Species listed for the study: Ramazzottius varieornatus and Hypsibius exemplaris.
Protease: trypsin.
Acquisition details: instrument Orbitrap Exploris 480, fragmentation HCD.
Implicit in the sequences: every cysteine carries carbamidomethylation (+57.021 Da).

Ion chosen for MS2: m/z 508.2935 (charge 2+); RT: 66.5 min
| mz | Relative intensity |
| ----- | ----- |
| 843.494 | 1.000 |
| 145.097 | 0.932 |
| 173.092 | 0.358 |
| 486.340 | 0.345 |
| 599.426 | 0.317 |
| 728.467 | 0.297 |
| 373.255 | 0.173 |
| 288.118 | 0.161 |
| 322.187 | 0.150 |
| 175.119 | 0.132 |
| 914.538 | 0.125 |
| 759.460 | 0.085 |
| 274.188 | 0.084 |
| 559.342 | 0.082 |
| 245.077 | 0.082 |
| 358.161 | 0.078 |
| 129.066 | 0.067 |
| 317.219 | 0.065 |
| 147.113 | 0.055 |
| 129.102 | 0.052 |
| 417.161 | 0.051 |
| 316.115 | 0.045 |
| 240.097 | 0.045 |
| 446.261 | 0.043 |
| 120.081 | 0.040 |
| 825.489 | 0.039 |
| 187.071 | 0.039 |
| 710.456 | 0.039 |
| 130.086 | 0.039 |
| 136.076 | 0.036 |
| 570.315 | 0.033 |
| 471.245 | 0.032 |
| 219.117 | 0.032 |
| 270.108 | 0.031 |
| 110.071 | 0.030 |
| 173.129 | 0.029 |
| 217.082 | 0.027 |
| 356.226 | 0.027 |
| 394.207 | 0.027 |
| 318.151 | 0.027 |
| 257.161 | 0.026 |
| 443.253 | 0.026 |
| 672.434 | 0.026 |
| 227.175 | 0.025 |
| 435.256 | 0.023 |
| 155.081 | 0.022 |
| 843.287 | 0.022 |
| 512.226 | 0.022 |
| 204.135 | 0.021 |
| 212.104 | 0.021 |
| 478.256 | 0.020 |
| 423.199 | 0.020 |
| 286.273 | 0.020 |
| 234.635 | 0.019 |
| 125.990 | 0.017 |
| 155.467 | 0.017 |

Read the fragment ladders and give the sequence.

For the precursor at m/z 508.2935 in charge state 2+, the neutral mass is 1014.572 Da.

In the y series, reading runs from the C-terminus and begins at water plus a proton (19.018):
y1 175.119: +156.101 = R
y2 274.188: +99.069 = V
y3 373.255: +99.067 = V
y4 486.340: +113.085 = L/I
y5 599.426: +113.086 = L/I
y6 728.467: +129.041 = E
y7 843.494: +115.027 = D
y8 914.538: +71.044 = A
Going from the last y ion to the whole peptide (MH+): 101.04 = T

b ladder, read from the N-terminal end, beginning with a proton (1.007):
b2 173.092: +172.085 = a gap consistent with A + T
b3 288.118: +115.026 = D
b4 417.161: +129.043 = E

Calculated mass 1014.571 Da; matched peptide TADELLVVR. The masses do not tell L from I, so that choice is not read from the ladders.

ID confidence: firm
Labelled peaks: 145.10 a2, 155.08 b2-H2O, 173.09 b2, 175.12 y1, 187.07 internal AD, 217.08 internal DE-CO, 227.18 internal LL, 245.08 internal DE, 257.16 y2-NH3, 270.11 b3-H2O, 274.19 y2, 288.12 b3, 316.12 internal ADE, 356.23 y3-NH3, 358.16 internal DEL, 373.26 y3, 417.16 b4, 471.25 internal DELL, 486.34 y4, 599.43 y5, 710.46 y6-H2O, 728.47 y6, 825.49 y7-H2O, 843.49 y7, 914.54 y8